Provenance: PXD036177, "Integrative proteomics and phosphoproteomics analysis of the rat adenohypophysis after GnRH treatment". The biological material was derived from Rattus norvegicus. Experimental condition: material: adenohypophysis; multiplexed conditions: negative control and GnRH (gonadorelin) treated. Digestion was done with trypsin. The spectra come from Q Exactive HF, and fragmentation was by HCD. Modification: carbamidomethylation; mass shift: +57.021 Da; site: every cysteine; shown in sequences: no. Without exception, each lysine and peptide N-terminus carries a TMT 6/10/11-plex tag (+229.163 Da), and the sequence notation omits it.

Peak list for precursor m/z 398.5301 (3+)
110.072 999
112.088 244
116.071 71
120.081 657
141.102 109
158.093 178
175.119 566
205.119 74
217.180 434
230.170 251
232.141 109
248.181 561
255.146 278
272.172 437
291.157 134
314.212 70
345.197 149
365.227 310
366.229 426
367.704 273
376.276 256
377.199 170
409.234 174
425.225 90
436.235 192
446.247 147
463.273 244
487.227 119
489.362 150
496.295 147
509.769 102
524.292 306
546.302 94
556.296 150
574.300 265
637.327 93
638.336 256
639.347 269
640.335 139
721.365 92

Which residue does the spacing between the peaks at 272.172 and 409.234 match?
The spacing comes out at 137.062. That corresponds to histidine (H), residue mass 137.059.

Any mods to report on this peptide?
Yes, report oxidation on M1.

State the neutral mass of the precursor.
From (m/z − 1.00728) × 3 we get 1192.568 Da.

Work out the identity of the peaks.
175.119 y(1)+, 272.172 y(2)+, 409.234 y(3)+, 205.119 y(3)++, 556.296 y(4)+, 377.199 b(1)+, 158.093 y(1)-NH3+, 255.146 y(2)-NH3+, 639.347 y(5)-H2O+, 110.072 Imm-H, 112.088 Imm-R-NH3, 120.081 Imm-F, 230.170 tag ion

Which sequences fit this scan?
M(ox)CTFHPR
Chance of being right: 98%

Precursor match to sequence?
The theoretical value, m/z 398.5301, yields a relative error of 0.0 ppm.

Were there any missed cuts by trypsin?
No missed sites.

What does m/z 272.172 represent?
The peak at m/z 272.172 is y(2)+: the last 2 residues (PR), charge 1+.

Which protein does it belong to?
Plasma kallikrein (Klkb1, P14272), residues 50 to 56.